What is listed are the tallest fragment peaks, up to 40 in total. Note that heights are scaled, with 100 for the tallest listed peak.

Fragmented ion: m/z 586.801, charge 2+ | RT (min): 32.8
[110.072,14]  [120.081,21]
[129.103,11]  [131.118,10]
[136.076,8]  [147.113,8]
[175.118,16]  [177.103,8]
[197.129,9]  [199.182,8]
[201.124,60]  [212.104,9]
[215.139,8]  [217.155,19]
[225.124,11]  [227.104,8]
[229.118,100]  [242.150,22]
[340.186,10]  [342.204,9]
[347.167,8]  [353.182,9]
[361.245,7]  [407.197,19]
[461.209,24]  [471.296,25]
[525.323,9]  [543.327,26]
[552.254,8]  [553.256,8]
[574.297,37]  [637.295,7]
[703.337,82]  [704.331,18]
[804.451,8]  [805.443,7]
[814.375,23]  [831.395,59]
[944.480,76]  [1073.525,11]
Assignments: 229.118 = b2, 703.337 = y5, 944.480 = y7, 201.124 = a2, 831.395 = y6, 574.297 = y4, 461.209 = y3, 814.375 = y6-NH3, 242.150 = int LQ, 407.197 = y6-H2O^2+, 175.118 = y1, 1073.525 = y8, 342.204 = b3, 347.167 = y2
Putative peptide: VELQELND(cam)R
Conf.: fairly confident
Molecular formula: C48H81N15O19
Monoisotopic mass: 1171.5833 Da
Share of listed intensity explained: 65%
Bonds covered: 8 of 8
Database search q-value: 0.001
Measured neutral mass: 1171.587 Da
Order not fixed by the main ion series: none

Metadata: Source species: Homo sapiens. Enzymatic digestion was performed using trypsin. Tandem mass spectra were obtained on Q Exactive by means of HCD fragmentation.